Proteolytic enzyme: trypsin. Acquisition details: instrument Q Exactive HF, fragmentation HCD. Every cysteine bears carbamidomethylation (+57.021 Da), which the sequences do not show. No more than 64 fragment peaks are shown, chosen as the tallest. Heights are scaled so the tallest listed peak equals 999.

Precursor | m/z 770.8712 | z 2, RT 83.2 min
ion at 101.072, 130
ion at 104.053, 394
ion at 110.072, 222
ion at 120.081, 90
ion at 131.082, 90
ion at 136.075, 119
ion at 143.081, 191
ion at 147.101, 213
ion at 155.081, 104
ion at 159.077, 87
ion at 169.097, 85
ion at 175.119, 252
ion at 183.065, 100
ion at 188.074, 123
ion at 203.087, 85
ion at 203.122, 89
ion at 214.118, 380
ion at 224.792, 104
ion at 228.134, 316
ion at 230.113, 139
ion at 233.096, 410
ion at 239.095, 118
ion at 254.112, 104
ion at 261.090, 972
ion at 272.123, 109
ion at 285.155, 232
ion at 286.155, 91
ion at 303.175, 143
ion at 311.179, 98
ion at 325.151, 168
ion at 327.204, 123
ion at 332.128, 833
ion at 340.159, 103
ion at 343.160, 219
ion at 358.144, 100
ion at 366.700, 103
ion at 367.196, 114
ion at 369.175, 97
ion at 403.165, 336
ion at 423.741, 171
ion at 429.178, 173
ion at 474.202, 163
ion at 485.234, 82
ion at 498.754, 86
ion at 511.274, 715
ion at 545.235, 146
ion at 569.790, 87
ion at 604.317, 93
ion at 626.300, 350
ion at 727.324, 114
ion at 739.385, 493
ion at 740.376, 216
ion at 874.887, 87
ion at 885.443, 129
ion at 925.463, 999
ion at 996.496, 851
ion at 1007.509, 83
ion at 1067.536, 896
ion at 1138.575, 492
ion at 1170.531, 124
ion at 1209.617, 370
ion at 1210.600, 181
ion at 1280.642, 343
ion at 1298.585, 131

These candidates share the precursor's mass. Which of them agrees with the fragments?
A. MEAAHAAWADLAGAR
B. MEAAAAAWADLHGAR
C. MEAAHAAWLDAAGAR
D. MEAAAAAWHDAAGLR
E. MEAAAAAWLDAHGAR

E; MEAAAAAWLDAHGAR.

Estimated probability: 99%
Interpreted peaks: y_8 at 925.46; b_2 at 261.09; y_10 at 1067.54; y_9 at 996.50; b_3 at 332.13; y_5 at 511.27; y_7 at 739.39; y_11 at 1138.58; a_2 at 233.10; Imm-M at 104.05; internal AAA at 214.12; y_12 at 1209.62; y_6 at 626.30; y_13 at 1280.64; b_4 at 403.17; y_1 at 175.12; internal AAAA at 285.16; Imm-H at 110.07; internal EAAA at 343.16; internal AA at 143.08; b_5 at 474.20; b_6 at 545.24; y_3 at 303.18; internal EAA at 272.12; internal EAA-H2O at 254.11; y_11^2+ at 569.79; y_9^2+ at 498.75